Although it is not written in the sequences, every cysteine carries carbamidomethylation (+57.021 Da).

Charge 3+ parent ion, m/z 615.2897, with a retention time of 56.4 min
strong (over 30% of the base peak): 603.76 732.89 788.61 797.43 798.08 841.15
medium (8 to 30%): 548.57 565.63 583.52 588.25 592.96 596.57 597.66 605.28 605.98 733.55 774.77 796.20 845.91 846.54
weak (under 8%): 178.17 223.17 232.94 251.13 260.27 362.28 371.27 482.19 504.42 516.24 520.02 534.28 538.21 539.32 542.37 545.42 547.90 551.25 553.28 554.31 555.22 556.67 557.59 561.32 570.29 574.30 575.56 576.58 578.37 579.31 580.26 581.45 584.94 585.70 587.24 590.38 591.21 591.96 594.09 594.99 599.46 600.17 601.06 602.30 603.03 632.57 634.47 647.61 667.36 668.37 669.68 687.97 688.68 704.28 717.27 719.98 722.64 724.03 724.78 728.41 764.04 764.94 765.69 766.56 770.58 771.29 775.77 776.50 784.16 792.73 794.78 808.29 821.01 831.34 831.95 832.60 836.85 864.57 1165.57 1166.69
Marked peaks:
260.27: y2 +IK
504.42: y4 +DE
864.57: y7 +MTQ
1165.57: y10 +PGF
583.52: y10++
732.89: y13++ +GNK
797.43: y14++ +E
841.15: y15++ +S
251.13: b2 +YS
551.25: b5 +EGN
776.50: b7 +KP
846.54: y7-H2O
788.61: y14-H2O++
597.66: b11-H2O++
223.17: a2
1166.69: y10 iso1
Peptide candidates:
- YSEGNKPGFMTQDEIK (confidence 0.99)
PTMs: none | Molecular formula: C80H122N20O28S | Calculated monoisotopic mass: 1842.8458 Da | Matched intensity: 40% | Cleavages seen: 9 of 15 | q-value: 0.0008 | Protein: 56 kDa U1 small nuclear ribonucleoprotein component (SNU56, Q03782) | Location: 364-379 | Organism: Saccharomyces cerevisiae | Measured neutral mass: 1842.847 Da | Order taken from the database: G4-N5, G8-F9, M10-Q12, D13-E14, I15-K16

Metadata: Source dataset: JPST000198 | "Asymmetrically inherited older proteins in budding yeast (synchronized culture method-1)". Sample from Saccharomyces cerevisiae. Sample details: material: daughter cells; treatment: alpha-factor synchronization; time: one cell cycle after G1 release; fraction: fraction 5. Digested with trypsin. The spectra were recorded on LTQ Orbitrap. Fragment m/z values are accurate only to about 0.5.